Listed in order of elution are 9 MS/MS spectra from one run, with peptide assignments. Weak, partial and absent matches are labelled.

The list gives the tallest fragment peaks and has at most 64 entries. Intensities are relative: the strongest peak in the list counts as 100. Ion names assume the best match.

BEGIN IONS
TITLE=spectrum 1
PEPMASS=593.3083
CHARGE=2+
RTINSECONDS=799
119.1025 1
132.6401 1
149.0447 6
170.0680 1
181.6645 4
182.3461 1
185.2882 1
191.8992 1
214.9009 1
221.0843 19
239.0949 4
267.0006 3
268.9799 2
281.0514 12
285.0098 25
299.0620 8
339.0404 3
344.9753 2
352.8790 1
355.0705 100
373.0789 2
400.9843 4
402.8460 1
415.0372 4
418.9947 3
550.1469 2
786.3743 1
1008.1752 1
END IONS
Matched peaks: nothing assigned
Proposed sequence: unassigned

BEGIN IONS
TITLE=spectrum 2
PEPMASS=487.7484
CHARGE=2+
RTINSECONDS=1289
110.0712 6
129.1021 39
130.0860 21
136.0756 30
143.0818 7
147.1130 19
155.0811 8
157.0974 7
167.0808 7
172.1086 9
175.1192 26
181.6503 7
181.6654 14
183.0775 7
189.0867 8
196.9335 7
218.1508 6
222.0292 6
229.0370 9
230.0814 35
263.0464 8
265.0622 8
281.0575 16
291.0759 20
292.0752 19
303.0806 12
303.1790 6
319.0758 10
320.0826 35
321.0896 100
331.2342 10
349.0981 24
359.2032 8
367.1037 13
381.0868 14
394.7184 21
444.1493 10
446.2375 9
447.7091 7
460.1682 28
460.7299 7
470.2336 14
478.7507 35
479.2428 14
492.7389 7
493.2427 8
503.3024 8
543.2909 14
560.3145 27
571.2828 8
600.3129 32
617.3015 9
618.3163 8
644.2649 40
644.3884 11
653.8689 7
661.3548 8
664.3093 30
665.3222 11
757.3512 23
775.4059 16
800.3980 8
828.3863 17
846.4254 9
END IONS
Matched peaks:
| m/z | ion |
|---|---|
| 147.11 | y1 +K |
| 218.15 | y2 +A |
| 331.23 | y3 +L |
| 618.32 | y6 +DGD |
| 644.26 | b6 |
| 757.35 | b7 +L |
| 828.39 | b8 +A |
| 129.10 | y1-18 |
| 130.09 | y1-17 |
| 183.08 | b2-18 |
Proposed sequence: AERDGDLAK
Confidence in the match: medium, 65%

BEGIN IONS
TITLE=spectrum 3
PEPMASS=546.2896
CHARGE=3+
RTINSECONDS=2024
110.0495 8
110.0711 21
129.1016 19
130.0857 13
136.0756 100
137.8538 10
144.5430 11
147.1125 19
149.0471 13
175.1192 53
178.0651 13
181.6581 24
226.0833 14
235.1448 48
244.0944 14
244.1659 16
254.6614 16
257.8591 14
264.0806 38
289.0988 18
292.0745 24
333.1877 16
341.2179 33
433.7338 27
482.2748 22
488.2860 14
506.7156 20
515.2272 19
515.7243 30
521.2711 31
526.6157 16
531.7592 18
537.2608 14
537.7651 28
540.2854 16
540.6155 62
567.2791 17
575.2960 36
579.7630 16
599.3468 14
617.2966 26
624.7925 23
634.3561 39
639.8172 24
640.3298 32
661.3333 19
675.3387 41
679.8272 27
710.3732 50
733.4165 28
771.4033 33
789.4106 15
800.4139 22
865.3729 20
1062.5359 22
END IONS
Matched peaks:
| m/z | ion |
|---|---|
| 175.12 | y1 +R |
| 488.29 | y4 +EAL |
| 771.40 | y7 +PAD |
| 433.73 | b7^2 |
| 575.30 | b10^2 +PAD |
| 639.82 | b11^2 +E |
| 675.34 | b12^2 +A |
| 540.29 | precursor-18^3 |
| 540.62 | precursor-17^3 |
| 110.07 | imm. H |
Proposed sequence: RSSHLERPADEALR
Confidence in the match: medium, 75%

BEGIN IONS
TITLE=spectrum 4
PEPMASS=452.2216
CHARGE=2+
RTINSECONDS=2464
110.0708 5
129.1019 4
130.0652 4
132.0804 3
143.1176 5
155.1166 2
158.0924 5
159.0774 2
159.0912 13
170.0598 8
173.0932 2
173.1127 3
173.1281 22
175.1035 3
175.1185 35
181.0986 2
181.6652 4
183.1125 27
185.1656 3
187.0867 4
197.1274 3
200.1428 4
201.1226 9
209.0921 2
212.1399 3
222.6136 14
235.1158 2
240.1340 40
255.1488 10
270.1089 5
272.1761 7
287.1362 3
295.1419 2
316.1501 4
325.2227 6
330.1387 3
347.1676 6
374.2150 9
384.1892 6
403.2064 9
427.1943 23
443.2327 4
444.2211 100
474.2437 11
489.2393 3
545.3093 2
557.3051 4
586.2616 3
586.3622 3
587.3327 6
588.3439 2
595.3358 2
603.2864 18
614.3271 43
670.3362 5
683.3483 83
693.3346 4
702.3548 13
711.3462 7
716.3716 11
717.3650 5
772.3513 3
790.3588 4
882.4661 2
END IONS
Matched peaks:
| m/z | ion |
|---|---|
| 175.12 | y1 +R |
| 272.18 | y2 +P |
| 557.31 | y5 +STP |
| 614.33 | y6 +G |
| 159.08 | b2 +SA |
| 158.09 | y1-17 |
| 255.15 | y2-17 |
Proposed sequence: SAMGSTPPR
Confidence in the match: low, 60%
Likely also present: SLDIAGNGR, charge 2, m/z 451.74; its peaks: b2 201.12, b3 316.15, y4 403.21, y5 474.24, y7 702.35

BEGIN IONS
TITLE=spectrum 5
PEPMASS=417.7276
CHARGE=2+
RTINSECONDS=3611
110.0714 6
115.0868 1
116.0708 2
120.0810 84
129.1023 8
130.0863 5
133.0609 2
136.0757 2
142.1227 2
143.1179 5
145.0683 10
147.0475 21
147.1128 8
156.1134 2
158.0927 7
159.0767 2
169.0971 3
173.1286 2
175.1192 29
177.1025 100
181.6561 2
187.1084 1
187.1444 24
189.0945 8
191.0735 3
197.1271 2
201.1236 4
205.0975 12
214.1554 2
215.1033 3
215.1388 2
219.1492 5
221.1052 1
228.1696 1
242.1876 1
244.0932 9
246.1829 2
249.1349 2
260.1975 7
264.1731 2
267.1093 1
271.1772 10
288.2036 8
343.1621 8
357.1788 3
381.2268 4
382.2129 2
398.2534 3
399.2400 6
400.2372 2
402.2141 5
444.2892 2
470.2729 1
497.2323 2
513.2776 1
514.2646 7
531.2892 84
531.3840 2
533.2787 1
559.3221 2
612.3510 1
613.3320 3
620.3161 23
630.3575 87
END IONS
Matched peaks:
| m/z | ion |
|---|---|
| 175.12 | y1 +R |
| 288.20 | y2 +L |
| 531.29 | y4 +DQ |
| 630.36 | y5 +V |
| 205.10 | b2 +GF |
| 158.09 | y1-17 |
| 271.18 | y2-17 |
| 398.25 | y3-18 |
| 399.24 | y3-17 |
| 513.28 | y4-18 |
| 514.26 | y4-17 |
| 612.35 | y5-18 |
| 613.33 | y5-17 |
| 177.10 | a2 |
| 187.11 | int. VD-28 |
| 215.10 | int. VD |
| 244.09 | int. DQ |
| 343.16 | int. VDQ |
| 357.18 | int. DQL |
| 120.08 | imm. F |
Proposed sequence: GFVDQLR
Confidence in the match: low, 50%

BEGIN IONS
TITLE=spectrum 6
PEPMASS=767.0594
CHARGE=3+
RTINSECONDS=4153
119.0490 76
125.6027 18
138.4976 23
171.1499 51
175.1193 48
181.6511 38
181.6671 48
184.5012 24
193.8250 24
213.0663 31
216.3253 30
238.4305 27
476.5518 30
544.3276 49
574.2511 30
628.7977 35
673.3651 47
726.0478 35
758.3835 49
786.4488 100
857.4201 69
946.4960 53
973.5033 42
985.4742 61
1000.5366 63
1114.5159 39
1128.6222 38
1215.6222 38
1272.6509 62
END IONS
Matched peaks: nothing assigned
Proposed sequence: no confident match

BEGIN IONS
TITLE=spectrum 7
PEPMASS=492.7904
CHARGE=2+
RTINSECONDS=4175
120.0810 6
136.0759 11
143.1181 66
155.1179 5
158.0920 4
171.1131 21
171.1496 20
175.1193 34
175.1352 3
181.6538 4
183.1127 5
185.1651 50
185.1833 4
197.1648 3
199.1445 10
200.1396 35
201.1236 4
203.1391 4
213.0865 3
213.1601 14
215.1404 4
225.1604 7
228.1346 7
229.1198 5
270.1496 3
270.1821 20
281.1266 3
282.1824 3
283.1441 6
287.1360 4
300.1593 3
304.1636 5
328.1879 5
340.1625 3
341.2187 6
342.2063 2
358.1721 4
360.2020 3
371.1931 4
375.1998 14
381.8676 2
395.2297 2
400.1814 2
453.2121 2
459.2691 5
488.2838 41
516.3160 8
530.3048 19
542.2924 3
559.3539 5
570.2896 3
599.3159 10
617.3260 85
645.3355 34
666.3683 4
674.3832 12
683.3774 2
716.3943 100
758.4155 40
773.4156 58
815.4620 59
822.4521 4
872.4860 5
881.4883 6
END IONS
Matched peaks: nothing assigned
Proposed sequence: unknown
Several fragments fit a peptide of similar m/z: NLLDAVQGR, charge 2, m/z 493.28; its peaks: y1 175.12, b2 228.13, b3 341.22, y3 360.20, y4 459.27, y5 530.30, y6 645.34, y7 758.42

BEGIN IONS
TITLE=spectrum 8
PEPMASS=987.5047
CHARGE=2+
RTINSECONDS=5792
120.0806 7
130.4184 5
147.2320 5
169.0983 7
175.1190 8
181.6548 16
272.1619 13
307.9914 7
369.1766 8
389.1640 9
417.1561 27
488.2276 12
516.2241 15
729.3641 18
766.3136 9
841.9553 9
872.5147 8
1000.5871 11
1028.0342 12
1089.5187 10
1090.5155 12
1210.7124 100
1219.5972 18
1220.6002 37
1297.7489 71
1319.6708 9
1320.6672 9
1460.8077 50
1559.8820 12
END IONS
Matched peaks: nothing assigned
Proposed sequence: none found

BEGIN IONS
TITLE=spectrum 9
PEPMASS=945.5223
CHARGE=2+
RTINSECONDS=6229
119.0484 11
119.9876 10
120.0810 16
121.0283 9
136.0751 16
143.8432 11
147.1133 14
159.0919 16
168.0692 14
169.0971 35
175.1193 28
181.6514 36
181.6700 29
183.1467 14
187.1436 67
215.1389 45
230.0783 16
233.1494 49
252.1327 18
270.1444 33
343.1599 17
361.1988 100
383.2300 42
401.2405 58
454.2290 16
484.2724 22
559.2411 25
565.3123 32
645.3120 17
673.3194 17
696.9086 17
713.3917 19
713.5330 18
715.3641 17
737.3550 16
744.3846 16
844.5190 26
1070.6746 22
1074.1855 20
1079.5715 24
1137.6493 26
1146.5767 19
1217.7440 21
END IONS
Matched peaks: nothing assigned
Proposed sequence: no reliable match

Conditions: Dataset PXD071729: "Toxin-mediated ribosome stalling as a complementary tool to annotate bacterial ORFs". Sample: Mycobacterium tuberculosis H37Rv. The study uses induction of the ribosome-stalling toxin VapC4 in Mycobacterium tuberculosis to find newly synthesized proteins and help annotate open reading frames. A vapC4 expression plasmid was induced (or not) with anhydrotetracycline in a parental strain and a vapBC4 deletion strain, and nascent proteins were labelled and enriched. The protease used was trypsin. Data acquired on Orbitrap Eclipse.